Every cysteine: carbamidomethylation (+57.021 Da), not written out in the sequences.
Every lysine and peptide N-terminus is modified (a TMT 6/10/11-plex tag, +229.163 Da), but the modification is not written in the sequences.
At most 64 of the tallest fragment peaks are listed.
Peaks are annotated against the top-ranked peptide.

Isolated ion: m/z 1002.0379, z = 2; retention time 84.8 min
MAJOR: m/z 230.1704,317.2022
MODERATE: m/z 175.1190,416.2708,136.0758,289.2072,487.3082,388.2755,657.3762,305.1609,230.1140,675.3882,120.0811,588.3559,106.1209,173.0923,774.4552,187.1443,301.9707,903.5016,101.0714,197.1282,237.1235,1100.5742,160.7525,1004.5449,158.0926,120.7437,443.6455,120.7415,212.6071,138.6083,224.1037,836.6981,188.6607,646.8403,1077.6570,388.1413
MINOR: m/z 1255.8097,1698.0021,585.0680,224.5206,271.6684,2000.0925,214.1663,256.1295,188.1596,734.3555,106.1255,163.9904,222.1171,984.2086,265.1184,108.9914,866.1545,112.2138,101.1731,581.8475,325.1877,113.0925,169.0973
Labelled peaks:
- 230.17: whole tag
- 317.20: b1
- 175.12: y1
- 416.27: b2
- 136.08: Imm-Y
- 289.21: a1
- 487.31: b3
- 388.28: a2
- 657.38: b5-H2O
- 305.16: y2-NH3
- 230.11: int TQ
- 675.39: b5
- 120.08: Imm-F
- 588.36: b4
- 173.09: int AT
- 774.46: b6
- 903.50: b7
- 101.07: Imm-Q
- 237.12: int TY-CO
- 1100.57: y9
- 1004.54: b8
- 158.09: y1-NH3
- 265.12: int TY
Rank 1: SVATSVETQLTATYFR (prob. 0.99)
Modified residues: only the fixed ones | Elemental formula: C86[13C]4H144N21[15N]O29 | Theoretical neutral mass: 2002.0574 Da | Precursor error: +1.9 ppm | Share of listed intensity explained: 61% | Bonds covered: 9 of 15 | Precursor neutral mass: 2002.061 Da | Order not shown by the fragments: Q9-F15

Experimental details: organism=Drosophila melanogaster. Conditions of this sample: material: whole embryos; time: 3-5 h after egg laying (post-MZT); extract: iPOND streptavidin pull-down of EdU-labelled nascent chromatin; multiplexed conditions: EdU pulse and thymidine chase replicates. Digestion: trypsin. The peptide ions were fragmented by HCD.